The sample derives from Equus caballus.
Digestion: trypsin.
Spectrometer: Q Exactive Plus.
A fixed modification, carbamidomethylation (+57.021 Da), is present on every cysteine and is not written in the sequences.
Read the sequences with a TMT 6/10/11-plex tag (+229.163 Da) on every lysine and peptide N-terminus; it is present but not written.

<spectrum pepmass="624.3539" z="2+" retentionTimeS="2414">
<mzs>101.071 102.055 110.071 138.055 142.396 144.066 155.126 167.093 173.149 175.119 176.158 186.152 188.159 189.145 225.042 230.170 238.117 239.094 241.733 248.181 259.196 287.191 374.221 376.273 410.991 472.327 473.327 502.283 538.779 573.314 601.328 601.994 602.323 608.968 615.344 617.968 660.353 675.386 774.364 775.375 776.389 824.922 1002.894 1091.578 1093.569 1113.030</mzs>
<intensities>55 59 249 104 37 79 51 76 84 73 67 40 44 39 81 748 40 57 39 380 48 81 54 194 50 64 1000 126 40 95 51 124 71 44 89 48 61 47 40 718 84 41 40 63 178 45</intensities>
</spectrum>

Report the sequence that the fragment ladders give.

With m/z 624.3539 and charge 2+, the precursor has a neutral mass of 1246.693 Da.

Series: y; read from: C-terminus; start: water plus a proton (19.018):
y1 376.273: +357.255 = K(+229.16)
y2 473.327: +97.054 = P
y4 675.386: +202.059 = a gap, perhaps A + M, or D + S
Last y ion to whole peptide (MH+): 572.31 = a gap of unknown composition

b ions: N-terminus first, starting mass one proton (1.007):
b1 287.191: +286.184 = G with the terminal +229.16
b2 374.221: +87.030 = S
b3 502.283: +128.062 = Q
b4 573.314: +71.031 = A
b5 660.353: +87.039 = S
b6 775.375: +115.022 = D
Subtract the last b ion from the whole peptide (MH+, less water): 454.31 = a gap, perhaps K(+229.16) + P

The matched peptide reads GSQASDPK and has a calculated mass of 1246.692 Da.

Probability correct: 99%
Peak identities: [(376.273, "y1+ +K"), (473.327, "y2+ +P"), (675.386, "y4+ +SD"), (287.191, "b1+ +G"), (374.221, "b2+ +S"), (502.283, "b3+ +Q"), (573.314, "b4+ +A"), (660.353, "b5+ +S"), (775.375, "b6+ +D"), (259.196, "a1+"), (615.344, "parent-H2O++"), (101.071, "immonium Q"), (230.170, "cleaved tag")]